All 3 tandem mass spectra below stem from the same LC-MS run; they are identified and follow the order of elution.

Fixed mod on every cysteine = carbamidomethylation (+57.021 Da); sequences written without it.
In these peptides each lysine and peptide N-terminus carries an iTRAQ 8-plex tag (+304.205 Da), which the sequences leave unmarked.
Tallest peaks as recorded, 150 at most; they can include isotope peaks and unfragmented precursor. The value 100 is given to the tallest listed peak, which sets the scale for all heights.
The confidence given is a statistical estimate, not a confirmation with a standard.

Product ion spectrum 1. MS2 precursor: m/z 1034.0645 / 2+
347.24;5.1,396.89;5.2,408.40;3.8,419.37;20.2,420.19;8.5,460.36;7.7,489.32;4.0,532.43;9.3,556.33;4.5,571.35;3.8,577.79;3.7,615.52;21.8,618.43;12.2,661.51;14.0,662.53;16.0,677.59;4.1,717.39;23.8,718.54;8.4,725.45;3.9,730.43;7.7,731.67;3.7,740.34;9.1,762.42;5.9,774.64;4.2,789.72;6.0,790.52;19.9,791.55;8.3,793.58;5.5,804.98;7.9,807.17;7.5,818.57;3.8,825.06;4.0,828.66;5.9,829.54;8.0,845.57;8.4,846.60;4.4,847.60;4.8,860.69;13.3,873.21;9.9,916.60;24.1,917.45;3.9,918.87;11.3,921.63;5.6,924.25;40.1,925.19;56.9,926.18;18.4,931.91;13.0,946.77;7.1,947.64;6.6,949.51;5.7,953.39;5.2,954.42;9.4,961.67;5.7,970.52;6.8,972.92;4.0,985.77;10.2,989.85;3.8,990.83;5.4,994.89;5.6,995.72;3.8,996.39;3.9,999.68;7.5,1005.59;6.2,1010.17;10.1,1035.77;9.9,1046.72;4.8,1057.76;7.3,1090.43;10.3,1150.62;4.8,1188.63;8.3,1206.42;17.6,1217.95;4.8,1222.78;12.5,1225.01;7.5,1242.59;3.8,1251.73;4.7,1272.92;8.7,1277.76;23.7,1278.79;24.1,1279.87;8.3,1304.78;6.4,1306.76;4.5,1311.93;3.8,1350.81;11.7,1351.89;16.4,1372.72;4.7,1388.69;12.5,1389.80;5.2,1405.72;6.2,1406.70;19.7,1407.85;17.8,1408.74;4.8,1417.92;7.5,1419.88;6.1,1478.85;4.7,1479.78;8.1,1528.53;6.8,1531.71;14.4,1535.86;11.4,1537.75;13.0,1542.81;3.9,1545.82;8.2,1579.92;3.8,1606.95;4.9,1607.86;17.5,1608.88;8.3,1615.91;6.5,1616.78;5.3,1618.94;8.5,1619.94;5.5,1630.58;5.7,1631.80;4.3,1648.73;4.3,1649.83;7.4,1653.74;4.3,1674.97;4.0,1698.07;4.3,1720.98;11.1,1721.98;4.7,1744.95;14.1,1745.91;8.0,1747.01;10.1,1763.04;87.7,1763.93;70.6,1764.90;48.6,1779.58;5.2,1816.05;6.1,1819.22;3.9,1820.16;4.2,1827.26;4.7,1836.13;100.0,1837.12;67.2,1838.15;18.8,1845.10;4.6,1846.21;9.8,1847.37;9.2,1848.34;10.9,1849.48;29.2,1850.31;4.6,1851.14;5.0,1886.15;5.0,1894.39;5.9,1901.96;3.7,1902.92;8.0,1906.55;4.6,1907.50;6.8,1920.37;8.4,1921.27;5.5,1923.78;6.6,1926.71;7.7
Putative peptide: NLEEKQGAEIDGR (99%)
Mods: only the fixed ones; Intensity explained: 27%; Measured neutral mass: 2066.114 Da
Peak identities:
- 347.24: y3
- 419.37: b1
- 460.36: y4
- 532.43: b2
- 571.35: y5-H2O
- 661.51: b3
- 717.39: y7
- 718.54: y7 isotope
- 762.42: a4
- 790.52: b4
- 791.55: b4 isotope
- 845.57: y8
- 846.60: y8 isotope
- 1222.78: b5
- 1277.76: y9
- 1350.81: b6
- 1388.69: y10-H2O
- 1406.70: y10
- 1478.85: b8
- 1535.86: y11
- 1607.86: b9
- 1608.88: b9 isotope
- 1720.98: b10
- 1721.98: b10 isotope
- 1836.13: b11
- 1837.12: b11 isotope

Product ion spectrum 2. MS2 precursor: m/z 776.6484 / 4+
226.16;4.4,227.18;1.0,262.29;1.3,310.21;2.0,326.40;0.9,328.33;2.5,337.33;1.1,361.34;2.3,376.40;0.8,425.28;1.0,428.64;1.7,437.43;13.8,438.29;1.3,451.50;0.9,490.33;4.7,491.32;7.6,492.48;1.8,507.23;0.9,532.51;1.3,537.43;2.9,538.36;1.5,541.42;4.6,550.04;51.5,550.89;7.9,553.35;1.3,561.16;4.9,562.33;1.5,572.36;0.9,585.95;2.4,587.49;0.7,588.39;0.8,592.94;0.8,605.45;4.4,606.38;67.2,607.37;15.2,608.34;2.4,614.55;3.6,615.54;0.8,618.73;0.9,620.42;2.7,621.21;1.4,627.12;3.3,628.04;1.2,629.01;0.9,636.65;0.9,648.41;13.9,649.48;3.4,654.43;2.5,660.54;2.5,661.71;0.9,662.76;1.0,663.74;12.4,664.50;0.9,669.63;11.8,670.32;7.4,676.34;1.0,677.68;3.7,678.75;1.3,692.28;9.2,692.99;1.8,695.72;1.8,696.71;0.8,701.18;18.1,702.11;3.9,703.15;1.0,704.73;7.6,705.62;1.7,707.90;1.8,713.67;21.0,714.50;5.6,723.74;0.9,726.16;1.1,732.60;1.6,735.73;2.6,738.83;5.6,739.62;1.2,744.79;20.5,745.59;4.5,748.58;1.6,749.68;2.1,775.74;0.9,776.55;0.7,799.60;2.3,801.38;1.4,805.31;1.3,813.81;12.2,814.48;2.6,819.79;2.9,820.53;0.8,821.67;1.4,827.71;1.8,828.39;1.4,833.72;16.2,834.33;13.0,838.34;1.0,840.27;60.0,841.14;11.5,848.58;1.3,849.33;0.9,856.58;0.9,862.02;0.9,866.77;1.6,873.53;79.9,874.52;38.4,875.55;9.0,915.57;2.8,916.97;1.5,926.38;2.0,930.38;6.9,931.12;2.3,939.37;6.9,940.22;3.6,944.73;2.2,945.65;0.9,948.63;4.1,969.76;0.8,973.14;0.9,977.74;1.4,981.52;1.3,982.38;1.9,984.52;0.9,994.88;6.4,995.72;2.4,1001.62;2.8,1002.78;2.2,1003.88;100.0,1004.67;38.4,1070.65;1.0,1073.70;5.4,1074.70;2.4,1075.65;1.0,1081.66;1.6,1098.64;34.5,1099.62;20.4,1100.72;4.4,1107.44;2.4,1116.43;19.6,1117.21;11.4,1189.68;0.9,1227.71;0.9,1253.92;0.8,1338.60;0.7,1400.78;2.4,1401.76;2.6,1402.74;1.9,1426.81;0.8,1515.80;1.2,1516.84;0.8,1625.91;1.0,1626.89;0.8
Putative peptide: ADDPHFRPLPVEPTEPQPQSAEVSR (99%)
Mods: only the fixed ones; Intensity explained: 64%; Measured neutral mass: 3102.564 Da
Peak identities:
- 361.34: y3
- 437.43: y8^2
- 490.33: y4
- 491.32: b2
- 492.48: b2 isotope
- 550.04: y10^2
- 606.38: b3
- 607.37: b3 isotope
- 614.55: y11^2
- 648.41: y6
- 649.48: y6 isotope
- 663.74: b15-H2O^3 or b15-NH3^3
- 669.63: b15^3
- 713.67: y13^2
- 744.79: b17^3
- 813.81: b19-H2O^3 or b19-NH3^3
- 833.72: y22^3
- 840.27: b12^2
- 873.53: y8
- 874.52: y8 isotope
- 1001.62: y9
- 1002.78: y9 isotope
- 1003.88: b15^2
- 1098.64: y10
- 1099.62: y10 isotope
- 1116.43: b17^2

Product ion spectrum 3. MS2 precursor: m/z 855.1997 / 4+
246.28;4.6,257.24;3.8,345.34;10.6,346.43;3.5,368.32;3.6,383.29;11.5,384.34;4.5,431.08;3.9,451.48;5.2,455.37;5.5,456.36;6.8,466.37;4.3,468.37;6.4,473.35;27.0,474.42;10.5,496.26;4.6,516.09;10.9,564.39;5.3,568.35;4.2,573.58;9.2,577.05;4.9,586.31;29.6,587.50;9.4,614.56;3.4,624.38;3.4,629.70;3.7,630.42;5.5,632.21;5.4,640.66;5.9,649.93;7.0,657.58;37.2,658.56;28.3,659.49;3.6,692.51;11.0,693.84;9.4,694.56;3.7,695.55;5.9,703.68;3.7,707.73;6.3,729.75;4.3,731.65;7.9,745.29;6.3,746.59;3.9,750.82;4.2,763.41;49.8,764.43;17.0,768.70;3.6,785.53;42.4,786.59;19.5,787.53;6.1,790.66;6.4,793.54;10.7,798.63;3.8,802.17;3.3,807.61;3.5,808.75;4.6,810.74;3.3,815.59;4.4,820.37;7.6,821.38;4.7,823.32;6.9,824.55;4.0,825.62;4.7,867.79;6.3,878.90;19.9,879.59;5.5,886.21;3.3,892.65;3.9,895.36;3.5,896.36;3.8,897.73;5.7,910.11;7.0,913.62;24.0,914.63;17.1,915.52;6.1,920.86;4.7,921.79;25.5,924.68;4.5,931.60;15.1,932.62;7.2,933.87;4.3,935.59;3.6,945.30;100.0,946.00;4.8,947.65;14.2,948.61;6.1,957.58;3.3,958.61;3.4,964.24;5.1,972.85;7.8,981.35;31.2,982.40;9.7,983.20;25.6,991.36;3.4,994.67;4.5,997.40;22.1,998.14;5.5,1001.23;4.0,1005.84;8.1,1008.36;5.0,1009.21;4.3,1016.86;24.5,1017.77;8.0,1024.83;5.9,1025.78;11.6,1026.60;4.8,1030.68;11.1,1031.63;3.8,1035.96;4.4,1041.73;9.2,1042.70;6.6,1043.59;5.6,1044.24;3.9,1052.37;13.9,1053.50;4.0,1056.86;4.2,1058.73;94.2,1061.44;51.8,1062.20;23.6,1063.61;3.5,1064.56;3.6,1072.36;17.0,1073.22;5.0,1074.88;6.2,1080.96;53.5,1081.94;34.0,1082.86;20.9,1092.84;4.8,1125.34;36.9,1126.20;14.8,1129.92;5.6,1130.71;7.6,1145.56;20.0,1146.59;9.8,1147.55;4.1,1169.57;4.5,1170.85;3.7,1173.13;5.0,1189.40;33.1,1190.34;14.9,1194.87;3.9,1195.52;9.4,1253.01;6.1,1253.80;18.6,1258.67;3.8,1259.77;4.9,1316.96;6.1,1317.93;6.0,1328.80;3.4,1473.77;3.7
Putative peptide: SNGEAPAVDLGAADLAHVQQQQQQALQVAR (99%)
Mods: only the fixed ones; Intensity explained: 44%; Measured neutral mass: 3416.770 Da
Peak identities:
- 246.28: y2
- 345.34: y3
- 455.37: y4-H2O
- 456.36: y4-NH3
- 473.35: y4
- 474.42: y4 isotope
- 516.09: b8^2
- 573.58: b9^2
- 586.31: y5
- 587.50: y5 isotope
- 657.58: y6
- 692.51: b4
- 763.41: b5
- 764.43: b5 isotope
- 785.53: y7
- 786.59: y7 isotope
- 878.90: b16^2
- 913.62: y8
- 914.63: y8 isotope
- 931.60: b7
- 932.62: b7 isotope
- 947.65: b17^2
- 981.35: y17^2
- 997.40: b18^2
- 1016.86: y18^2
- 1030.68: b8
- 1031.63: b8 isotope
- 1041.73: y9
- 1042.70: y9 isotope
- 1052.37: y19^2 or b19-H2O^2
- 1061.44: b19^2
- 1080.96: y20^2
- 1125.34: b20^2
- 1145.56: b9
- 1146.59: b9 isotope
- 1189.40: b21^2
- 1258.67: b10

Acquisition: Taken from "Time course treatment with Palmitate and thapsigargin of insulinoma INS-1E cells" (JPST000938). Taxonomy: Rattus rattus. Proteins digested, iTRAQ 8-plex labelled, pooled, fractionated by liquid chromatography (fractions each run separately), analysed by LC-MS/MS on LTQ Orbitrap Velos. Conditions of this sample: material: INS-1E insulinoma cells; strain: INS-1E. Protein cleavage by trypsin. The peptide ions were fragmented by CID; the mass spectrometer was LTQ Orbitrap Velos. Low-resolution MS/MS; allow 0.5 m/z on fragment masses.